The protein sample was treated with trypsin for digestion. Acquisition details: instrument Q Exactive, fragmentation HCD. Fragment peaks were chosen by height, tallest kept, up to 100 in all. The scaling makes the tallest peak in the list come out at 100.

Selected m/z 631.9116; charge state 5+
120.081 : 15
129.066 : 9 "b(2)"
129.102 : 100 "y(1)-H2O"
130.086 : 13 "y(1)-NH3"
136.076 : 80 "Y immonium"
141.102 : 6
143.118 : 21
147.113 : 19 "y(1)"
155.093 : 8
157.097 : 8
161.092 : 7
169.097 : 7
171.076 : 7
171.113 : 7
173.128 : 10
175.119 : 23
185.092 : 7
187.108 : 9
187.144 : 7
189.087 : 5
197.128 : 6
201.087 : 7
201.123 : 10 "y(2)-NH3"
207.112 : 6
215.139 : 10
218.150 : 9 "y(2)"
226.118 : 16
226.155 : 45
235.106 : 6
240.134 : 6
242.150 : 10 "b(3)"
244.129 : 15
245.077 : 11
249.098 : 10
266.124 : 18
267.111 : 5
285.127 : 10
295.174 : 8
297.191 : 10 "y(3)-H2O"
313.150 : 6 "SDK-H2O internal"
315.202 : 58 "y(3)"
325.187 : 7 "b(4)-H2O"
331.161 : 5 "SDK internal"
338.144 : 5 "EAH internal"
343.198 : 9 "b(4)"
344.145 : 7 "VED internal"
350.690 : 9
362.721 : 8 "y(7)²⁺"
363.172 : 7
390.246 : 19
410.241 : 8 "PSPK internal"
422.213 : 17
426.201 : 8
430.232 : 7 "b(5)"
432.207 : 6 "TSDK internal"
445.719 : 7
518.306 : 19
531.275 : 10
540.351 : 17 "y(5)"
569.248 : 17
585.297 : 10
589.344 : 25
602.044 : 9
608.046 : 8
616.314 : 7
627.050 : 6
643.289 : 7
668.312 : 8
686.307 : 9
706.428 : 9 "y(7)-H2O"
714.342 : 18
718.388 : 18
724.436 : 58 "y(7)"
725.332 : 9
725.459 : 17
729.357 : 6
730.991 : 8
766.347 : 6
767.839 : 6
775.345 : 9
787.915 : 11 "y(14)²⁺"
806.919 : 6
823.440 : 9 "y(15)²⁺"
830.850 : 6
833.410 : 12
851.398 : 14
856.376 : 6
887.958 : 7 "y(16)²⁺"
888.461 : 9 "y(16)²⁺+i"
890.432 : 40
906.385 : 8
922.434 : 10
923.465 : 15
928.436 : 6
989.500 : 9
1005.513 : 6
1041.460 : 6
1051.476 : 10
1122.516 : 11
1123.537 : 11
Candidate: AGITSDKVEDMYAEAHEAIREDPSPKPAK
Confidence in the match: probable, 90%
Monoisotopic mass: 3154.5241 Da | Explained intensity: 39% | Cleavages seen: 12 of 28 | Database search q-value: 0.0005
Likely interfering peptide: HQGVM[Oxidation]VGMGQKDSYVGDEAQSKR [z=4] - y(1) 175.119, b(2) 266.124, y(3) 390.246, b(4) 422.213, y(4) 518.306, b(5) 569.248, y(5) 589.344, y(6) 718.388, y(7) 833.410, b(8) 856.376, y(8) 890.432, y(9) 989.500, b(10) 1041.460